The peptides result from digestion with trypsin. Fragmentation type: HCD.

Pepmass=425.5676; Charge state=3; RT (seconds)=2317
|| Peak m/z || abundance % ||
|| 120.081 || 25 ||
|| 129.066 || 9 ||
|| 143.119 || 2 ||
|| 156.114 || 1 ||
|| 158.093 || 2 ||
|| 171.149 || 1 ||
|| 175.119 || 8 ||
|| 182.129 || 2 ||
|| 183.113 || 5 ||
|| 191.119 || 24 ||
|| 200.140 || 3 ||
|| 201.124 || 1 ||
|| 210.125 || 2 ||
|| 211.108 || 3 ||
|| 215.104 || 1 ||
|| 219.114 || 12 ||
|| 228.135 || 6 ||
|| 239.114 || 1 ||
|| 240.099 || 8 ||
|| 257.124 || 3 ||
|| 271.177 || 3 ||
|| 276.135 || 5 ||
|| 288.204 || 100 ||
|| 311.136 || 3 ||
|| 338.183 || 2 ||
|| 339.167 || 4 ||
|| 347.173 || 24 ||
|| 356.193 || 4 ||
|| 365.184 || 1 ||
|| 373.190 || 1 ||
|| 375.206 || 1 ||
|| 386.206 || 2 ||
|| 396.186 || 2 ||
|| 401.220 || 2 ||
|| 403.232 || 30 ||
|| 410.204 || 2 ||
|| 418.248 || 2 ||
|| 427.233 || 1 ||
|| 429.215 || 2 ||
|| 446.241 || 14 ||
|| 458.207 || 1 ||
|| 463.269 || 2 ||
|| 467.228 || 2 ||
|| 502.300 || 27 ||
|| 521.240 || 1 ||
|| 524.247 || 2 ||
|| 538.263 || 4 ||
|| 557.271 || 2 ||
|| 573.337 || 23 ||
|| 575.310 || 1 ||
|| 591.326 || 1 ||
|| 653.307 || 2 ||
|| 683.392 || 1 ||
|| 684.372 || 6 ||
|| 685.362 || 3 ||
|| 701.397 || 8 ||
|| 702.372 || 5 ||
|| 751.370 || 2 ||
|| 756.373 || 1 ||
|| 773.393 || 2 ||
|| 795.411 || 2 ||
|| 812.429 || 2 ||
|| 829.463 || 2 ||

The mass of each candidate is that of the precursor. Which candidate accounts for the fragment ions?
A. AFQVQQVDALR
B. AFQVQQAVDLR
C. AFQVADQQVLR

AFQVQQAVDLR, candidate B. The b and y ions that match come to 8 for A, 11 for B and 6 for C.

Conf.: confident, 99%
Assigned peaks:
175.119 y(1)
288.204 y(2)
403.232 y(3)
502.300 y(4)
573.337 y(5)
701.397 y(6)
829.463 y(7)
219.114 b(2)
347.173 b(3)
446.241 b(4)
773.393 b(7)
158.093 y(1)-NH3
271.177 y(2)-NH3
386.206 y(3)-NH3
683.392 y(6)-H2O
684.372 y(6)-NH3
812.429 y(7)-NH3
429.215 b(4)-NH3
557.271 b(5)-NH3
756.373 b(7)-NH3
191.119 a(2)
418.248 a(4)
200.140 internal-QV-CO
215.104 internal-VD
228.135 internal-QV
257.124 internal-QQ
276.135 internal-FQ
356.193 internal-QVQ
375.206 internal-FQV
427.233 internal-VQQA
120.081 Imm-F